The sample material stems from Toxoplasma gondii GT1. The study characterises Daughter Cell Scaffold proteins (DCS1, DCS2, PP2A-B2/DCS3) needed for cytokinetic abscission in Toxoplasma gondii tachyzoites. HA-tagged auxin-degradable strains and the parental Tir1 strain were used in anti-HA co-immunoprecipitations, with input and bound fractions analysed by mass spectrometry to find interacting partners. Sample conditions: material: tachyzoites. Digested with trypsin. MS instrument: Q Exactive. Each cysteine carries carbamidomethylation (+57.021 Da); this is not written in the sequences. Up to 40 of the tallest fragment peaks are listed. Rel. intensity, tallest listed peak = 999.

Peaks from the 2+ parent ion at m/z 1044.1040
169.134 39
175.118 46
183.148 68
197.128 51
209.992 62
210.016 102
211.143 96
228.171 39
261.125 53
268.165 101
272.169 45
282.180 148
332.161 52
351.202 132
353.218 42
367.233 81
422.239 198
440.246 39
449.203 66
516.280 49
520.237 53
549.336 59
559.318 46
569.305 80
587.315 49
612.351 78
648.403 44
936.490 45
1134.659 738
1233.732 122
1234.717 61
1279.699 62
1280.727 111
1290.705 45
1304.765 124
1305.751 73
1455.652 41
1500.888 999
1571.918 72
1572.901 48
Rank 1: FSAPLAPVAVPALQLPSGVPR
Reliability: 99%
Not ruled out: -
PTMs: none
Elemental formula: C98H159N25O25
Error: -0.2 ppm
Explained intensity: 73%
Bonds covered: 10 of 20
Protein's organism: Toxoplasma gondii
Assignments:
175.118 → y1
272.169 → y2
612.351 → y6
1134.659 → y11
1233.732 → y12
1304.765 → y13
1500.888 → y15
1571.918 → y16
516.280 → b5
587.315 → b6
1234.717 → b13
1572.901 → b16
559.318 → y11-NH3²⁺
569.305 → b6-H2O
169.134 → internal PV-CO
183.148 → internal PL-CO
197.128 → internal PV
211.143 → internal PL
268.165 → internal APV
282.180 → internal APL
353.218 → internal APLA
367.233 → internal PVAV
549.336 → internal PLAPVA